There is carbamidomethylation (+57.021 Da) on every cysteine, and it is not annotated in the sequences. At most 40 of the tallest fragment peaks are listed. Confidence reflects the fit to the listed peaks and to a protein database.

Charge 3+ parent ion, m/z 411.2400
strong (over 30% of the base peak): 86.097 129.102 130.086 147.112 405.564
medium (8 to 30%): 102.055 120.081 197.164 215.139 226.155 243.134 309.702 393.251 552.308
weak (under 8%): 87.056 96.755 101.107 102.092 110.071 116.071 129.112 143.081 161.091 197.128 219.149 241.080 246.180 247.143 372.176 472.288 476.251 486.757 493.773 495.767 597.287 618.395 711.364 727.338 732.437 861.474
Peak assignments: 129.102 = y1-H2O | 130.086 = y1-NH3 | 86.097 = Imm-L/I | 147.112 = y1 | 405.564 = parent-NH3^3 | 215.139 = internal LE-CO | 120.081 = Imm-F | 393.251 = y3 | 226.155 = internal PK | 243.134 = internal LE | 552.308 = y9^2 | 309.702 = y5^2 | 102.055 = Imm-E | 618.395 = y5 | 486.757 = y8-H2O^2 | 246.180 = y2 | 732.437 = y6 | 861.474 = y7 | 219.149 = internal FV-CO | 495.767 = y8^2 | 197.128 = y3^2 | 493.773 = b8^2 | 597.287 = b5-NH3 | 87.056 = Imm-N | 711.364 = b6 | 472.288 = internal PKFV | 101.107 = a1 | 372.176 = internal LEE | 247.143 = internal FV
Peptide matches:
#1 KLEENPKFVK (confidence 99%)
Modifications: none | Precursor mass error: +0.8 ppm | Intensity explained: 90% | Bond coverage: 9 of 9

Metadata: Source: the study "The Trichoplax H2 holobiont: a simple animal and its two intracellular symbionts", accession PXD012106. Taxon: Trichoplax sp. H2. Sample conditions: material: whole animals. Proteins were digested with trypsin. Fragment spectra were generated by HCD and measured on Q Exactive.